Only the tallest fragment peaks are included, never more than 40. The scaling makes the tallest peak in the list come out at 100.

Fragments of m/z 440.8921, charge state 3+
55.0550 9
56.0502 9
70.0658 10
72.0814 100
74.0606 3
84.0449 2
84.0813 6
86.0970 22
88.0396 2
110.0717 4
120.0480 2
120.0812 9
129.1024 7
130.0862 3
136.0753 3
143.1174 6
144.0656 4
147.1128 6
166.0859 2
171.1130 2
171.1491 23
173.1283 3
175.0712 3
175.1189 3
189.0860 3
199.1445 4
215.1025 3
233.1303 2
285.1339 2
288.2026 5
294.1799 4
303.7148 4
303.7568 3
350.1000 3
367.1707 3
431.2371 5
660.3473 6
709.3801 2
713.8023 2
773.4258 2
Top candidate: VVDSM(ox)ITQHFK [confident]
Molecular formula: C58H93N15O18S | Monoisotopic mass: 1319.6544 Da | Precursor mass error: +0.1 ppm | Bonds covered: 6 of 10 | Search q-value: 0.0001 | Neutral mass: 1319.654 Da | Residues the ladder does not order: D3-M5, T7-Q8
Peak identities:
mz,ion
72.0814,Imm-V
171.1491,a2+
86.0970,Imm-L/I
120.0812,Imm-F
129.1024,y1-H2O+
84.0813,Imm-K-NH3
147.1128,y1+
660.3473,y5+
431.2371,y3+
199.1445,b2+
110.0717,Imm-H
294.1799,y2+
130.0862,y1-NH3+
74.0606,y1++
350.1000,internal DSM(ox)
215.1025,internal VD
367.1707,internal TQH
88.0396,Imm-D
84.0449,Imm-Q-NH3
285.1339,internal HF
773.4258,y6+

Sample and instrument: Sample source (organism): Fructobacillus tropaeoli. The sample: strain: CRL 2034; material: cell-free extract; medium: MRSf; time: 24 h growth; extract: size-exclusion chromatography selenium peak fraction, trypsin digest. The proteins were cleaved with trypsin. Mass spectrometer: Q Exactive HF. Fragmentation method: HCD.